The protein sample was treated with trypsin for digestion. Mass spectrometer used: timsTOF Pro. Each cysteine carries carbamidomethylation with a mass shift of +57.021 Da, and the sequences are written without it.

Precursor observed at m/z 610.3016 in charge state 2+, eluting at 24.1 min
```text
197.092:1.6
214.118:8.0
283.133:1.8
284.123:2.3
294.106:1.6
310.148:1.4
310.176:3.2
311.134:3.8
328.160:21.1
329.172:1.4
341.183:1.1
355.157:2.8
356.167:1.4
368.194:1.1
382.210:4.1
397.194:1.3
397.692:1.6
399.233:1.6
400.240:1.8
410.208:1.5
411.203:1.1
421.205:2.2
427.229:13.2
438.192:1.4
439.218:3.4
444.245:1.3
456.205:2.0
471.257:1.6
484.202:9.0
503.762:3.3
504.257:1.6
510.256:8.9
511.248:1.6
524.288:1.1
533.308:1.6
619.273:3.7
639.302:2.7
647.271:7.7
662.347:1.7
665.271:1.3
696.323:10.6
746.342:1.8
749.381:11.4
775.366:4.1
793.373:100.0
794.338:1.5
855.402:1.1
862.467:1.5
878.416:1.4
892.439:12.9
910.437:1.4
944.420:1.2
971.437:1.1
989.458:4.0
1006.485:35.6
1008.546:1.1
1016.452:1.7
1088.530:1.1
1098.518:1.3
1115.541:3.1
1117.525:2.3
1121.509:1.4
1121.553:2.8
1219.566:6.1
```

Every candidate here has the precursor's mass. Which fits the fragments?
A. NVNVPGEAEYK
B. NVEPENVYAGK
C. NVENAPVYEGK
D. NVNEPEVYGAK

Choice A, NVNVPGEAEYK. Ion types: b and y; matched: 14 for A, 4 for B, 5 for C and 5 for D.

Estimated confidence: confident, 99%
Labelled peaks: b2-NH3 (197.092) | b2 (214.118) | internal-PGE (284.123) | b3-H2O (310.148) | y2 (310.176) | b3-NH3 (311.134) | b3 (328.160) | internal-NVPG (368.194) | y7^2 (397.194) | a4 (399.233) | b4-NH3 (410.208) | y3-H2O (421.205) | b4 (427.229) | y3 (439.218) | internal-PGEAE (484.202) | y4 (510.256) | b5 (524.288) | y5 (639.302) | internal-PGEAEY (647.271) | y6 (696.323) | y7-H2O (775.366) | y7 (793.373) | y8 (892.439) | b9 (910.437) | y9-NH3 (989.458) | y9 (1006.485) | y10-NH3 (1088.530)
Probable co-eluting peptide: VGDSLSESGTLR [z=2] - y5 (533.308) | y6 (662.347) | y7 (749.381) | y8 (862.467)